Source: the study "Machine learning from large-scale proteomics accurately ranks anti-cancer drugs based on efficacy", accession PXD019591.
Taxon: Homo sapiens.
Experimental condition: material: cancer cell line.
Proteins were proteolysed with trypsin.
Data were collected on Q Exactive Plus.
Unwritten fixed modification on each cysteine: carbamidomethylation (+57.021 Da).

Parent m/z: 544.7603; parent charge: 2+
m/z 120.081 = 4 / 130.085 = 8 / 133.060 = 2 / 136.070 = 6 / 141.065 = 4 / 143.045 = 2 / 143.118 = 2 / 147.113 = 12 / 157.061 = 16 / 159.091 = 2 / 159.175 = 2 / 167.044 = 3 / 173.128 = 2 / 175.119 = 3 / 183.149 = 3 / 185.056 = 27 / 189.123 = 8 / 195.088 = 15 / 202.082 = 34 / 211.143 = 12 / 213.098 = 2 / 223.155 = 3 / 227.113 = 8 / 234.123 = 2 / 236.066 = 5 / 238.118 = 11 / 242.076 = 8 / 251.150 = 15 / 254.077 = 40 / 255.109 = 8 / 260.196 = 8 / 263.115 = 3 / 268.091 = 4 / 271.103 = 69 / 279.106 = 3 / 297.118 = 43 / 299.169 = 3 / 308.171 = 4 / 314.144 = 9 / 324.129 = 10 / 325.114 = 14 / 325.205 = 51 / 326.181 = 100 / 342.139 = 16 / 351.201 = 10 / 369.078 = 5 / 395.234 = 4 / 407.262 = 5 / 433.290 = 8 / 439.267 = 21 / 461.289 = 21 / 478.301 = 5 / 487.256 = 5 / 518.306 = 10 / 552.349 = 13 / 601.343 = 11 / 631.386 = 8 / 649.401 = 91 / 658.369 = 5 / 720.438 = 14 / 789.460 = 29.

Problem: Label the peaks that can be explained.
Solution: {"183.149": "PL-CO internal", "185.056": "b2-NH3+", "189.123": "y2+", "195.088": "HG internal", "202.082": "b2+", "211.143": "PL internal", "223.155": "IH-CO internal", "251.150": "IH internal", "271.103": "b3-H3PO4+", "308.171": "y3-H2O+", "325.205": "y6++", "326.181": "y3+", "342.139": "b4-H3PO4+", "369.078": "b3+", "395.234": "y8-H3PO4++", "439.267": "y4+", "461.289": "PLIH internal", "518.306": "PLIHG internal", "552.349": "y5+", "649.401": "y6+", "720.438": "y7+", "789.460": "y8-H3PO4+"}

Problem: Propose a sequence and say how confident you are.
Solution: SNS(+79.97)APLIHGL (secure, 99%)